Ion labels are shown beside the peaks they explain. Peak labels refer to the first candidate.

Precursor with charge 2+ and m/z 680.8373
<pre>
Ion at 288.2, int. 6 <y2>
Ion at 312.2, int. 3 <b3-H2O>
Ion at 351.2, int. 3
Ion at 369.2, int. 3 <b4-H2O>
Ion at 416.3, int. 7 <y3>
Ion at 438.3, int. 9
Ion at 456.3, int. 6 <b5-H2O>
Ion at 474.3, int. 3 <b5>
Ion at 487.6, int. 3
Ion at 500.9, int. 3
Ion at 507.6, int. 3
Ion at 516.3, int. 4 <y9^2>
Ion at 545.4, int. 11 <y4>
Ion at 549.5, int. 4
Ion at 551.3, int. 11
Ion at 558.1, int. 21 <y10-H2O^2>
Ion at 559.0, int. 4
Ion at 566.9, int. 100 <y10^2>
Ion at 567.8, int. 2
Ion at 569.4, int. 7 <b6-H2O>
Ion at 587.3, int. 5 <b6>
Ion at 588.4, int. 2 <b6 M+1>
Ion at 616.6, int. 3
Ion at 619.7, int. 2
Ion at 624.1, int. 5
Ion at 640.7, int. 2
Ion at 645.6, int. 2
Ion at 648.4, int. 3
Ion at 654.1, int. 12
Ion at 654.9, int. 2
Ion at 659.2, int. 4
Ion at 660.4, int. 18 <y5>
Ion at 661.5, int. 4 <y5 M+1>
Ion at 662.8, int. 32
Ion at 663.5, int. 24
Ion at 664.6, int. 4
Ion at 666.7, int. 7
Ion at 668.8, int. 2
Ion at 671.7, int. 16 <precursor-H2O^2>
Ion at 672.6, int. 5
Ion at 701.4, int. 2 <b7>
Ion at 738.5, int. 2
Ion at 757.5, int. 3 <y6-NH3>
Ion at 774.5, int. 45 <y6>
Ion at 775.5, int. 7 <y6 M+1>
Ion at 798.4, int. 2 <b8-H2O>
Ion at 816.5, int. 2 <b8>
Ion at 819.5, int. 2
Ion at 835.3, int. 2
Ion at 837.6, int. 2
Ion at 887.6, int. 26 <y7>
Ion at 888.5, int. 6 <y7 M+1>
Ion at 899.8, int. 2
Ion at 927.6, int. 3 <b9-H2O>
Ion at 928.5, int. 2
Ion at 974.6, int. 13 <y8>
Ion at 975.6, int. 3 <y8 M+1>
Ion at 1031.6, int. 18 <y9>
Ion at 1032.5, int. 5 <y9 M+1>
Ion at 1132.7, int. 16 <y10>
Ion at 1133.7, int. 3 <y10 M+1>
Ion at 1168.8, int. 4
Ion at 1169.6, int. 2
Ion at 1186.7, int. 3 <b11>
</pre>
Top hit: EVTGSLNDEQLR (0.99)
Molecular formula: C55H93N17O23 | Monoisotopic mass: 1359.6630 Da | Precursor error: -2.2 ppm | Matched intensity: 69% | Bond coverage: 10 of 11 | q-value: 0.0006 | Species: Butyrivibrio fibrisolvens | Precursor neutral mass: 1359.660 Da | Residues the ladder does not order: E1-V2

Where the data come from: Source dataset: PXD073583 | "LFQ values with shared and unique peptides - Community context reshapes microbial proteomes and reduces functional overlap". Sample details: medium: YCFA medium. The peptides come from proteins digested with trypsin. Peptide fragmentation: CID. Fragment m/z values are accurate only to about 0.5.